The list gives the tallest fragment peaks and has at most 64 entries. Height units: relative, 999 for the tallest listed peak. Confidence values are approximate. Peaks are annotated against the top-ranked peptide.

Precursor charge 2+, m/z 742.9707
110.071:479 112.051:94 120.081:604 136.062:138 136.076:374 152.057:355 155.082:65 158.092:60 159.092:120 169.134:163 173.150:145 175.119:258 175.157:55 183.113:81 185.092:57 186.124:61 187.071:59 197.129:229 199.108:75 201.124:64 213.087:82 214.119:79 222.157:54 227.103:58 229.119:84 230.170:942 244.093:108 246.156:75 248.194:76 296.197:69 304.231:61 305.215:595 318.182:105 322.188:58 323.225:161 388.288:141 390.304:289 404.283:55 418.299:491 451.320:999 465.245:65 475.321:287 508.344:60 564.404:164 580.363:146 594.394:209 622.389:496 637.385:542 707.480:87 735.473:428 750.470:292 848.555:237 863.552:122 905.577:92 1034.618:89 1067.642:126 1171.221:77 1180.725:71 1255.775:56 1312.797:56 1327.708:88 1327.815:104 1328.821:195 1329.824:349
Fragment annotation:
451.320: y1 +K(tmtpro)
580.363: y2 +E
637.385: y3 +G
750.470: y4 +L
863.552: y5 +L
1067.642: y7 +GF
418.299: b1 +(tmtpro)-L
475.321: b2 +G
622.389: b3 +F
735.473: b4 +L
848.555: b5 +L
905.577: b6 +G
1034.618: b7 +E
390.304: a1
594.394: a3
707.480: a4
187.071: int(GE)
318.182: int(GFL)
120.081: Imm-F
305.215: intact tag
Possible peptides:
1. (tmtpro)-LGFLLGEK(tmtpro) | 99%
Mods: a TMTpro tag on the N-terminus and a TMTpro tag on K8
Molecular formula: C58[13C]14H119N11[15N]4O17
Calculated mass: 1483.9259 Da
Precursor error: +0.6 ppm
Intensity explained: 50%
Backbone bonds with an ion: 7 of 7
Protein's organism: Homo sapiens
Residues the ladder does not order: none

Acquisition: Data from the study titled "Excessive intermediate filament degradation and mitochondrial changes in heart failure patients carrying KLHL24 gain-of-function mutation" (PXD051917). This sample is of Homo sapiens origin. Enzyme: trypsin. Setup: Orbitrap Exploris 480, HCD.